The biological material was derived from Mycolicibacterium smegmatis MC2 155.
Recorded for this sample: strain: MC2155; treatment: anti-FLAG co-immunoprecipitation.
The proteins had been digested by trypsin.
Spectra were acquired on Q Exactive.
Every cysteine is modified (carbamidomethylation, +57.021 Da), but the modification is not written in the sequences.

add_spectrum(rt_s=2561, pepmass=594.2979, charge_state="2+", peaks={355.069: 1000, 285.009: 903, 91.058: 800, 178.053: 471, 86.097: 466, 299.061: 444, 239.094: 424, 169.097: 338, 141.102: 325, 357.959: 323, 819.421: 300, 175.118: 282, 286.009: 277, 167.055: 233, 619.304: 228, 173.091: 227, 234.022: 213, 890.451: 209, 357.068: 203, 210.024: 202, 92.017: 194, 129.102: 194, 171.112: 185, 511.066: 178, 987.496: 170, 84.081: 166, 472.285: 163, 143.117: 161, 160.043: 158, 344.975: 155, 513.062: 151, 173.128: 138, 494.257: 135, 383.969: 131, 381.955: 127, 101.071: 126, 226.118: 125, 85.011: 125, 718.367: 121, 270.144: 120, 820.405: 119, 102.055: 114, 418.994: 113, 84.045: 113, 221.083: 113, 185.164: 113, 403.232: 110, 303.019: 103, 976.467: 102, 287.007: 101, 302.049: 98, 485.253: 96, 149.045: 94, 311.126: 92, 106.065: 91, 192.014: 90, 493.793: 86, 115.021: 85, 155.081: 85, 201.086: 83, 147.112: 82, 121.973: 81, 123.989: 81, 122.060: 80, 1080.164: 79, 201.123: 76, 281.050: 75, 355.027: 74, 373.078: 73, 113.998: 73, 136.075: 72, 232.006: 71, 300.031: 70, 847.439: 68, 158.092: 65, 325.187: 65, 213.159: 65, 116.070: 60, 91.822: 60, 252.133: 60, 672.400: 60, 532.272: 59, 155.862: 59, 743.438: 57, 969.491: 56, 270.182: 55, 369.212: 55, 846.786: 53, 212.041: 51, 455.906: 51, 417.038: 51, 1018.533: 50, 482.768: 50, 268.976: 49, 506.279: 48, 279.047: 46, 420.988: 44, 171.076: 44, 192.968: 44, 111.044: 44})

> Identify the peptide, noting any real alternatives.
AEPATVSELDR - 99%

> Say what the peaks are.
86.097 is Imm-L/I | 819.421 is y7 | 175.118 is y1 | 619.304 is y5 | 173.091 is a2 | 890.451 is y8 | 987.496 is y9 | 494.257 is y9++ | 718.367 is y6 | 270.144 is a3 | 102.055 is Imm-E | 84.045 is Imm-E-H2O | 403.232 is y3 | 485.253 is y9-H2O++ | 201.086 is b2 | 158.092 is y1-NH3 | 532.272 is y4 | 969.491 is y9-H2O

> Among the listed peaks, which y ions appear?
y1, y3, y4, y5, y6, y7, y8 and y9.

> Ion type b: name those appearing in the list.
b2.